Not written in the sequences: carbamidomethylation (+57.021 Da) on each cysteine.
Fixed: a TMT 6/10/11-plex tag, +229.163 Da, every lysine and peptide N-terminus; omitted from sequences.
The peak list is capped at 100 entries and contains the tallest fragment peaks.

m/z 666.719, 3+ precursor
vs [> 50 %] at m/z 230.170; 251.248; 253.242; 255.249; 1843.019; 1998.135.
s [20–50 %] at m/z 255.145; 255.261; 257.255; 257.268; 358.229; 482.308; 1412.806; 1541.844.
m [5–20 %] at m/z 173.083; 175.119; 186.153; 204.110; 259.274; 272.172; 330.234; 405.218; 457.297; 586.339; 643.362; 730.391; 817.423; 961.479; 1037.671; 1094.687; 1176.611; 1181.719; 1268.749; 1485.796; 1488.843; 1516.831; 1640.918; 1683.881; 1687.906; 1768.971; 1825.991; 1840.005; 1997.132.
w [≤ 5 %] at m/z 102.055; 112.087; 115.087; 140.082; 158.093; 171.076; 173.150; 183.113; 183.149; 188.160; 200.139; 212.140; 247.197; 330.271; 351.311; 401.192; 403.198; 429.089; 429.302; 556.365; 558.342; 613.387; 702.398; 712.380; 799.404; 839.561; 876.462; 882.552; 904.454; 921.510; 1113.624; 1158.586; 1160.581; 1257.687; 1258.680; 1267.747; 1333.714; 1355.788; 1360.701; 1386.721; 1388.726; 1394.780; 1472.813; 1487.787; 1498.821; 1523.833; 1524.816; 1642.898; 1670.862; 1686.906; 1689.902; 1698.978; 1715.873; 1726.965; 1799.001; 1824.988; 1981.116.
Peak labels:
175.12 y1 +R
272.17 y2 +P
482.31 y4 +PL
839.56 y5 +K
1037.67 y7 +PT
1094.69 y8 +G
1181.72 y9 +S
1268.75 y10 +S
1355.79 y11 +S
1412.81 y12 +G
1541.84 y13 +E
1640.92 y14 +V
358.23 b1 +Q
457.30 b2 +V
586.34 b3 +E
643.36 b4 +G
730.39 b5 +S
817.42 b6 +S
904.45 b7 +S
961.48 b8 +G
1516.83 b11 +PTK
1726.97 b13 +PL
158.09 y1-NH3
255.15 y2-NH3
1394.78 y12-H2O
1523.83 y13-H2O
1524.82 y13-NH3
712.38 b5-H2O
1498.82 b11-H2O
330.23 a1
429.30 a2
558.34 a3
702.40 a5
876.46 a7
1488.84 a11
1698.98 a13
1998.14 precursor
556.37 int(PTK)
613.39 int(GPTK)
102.06 immonium E
112.09 immonium R-NH3
230.17 tag ion
Best candidate: QVEGSSSGPTKPLPR, 0.99
Mods: only the fixed ones
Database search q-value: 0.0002
Order taken from the database: P9-T10, P12-L13

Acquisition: Biological source: Cyprinodon variegatus. Sample details: run type: fraction series; material: liver; sex: male; TMT mix: 5 ethinyl estradiol 100 ng/L pools and 5 solvent control (DMSO) pools; time: 7 days exposure. Digested with trypsin. The data come from LTQ Orbitrap Elite.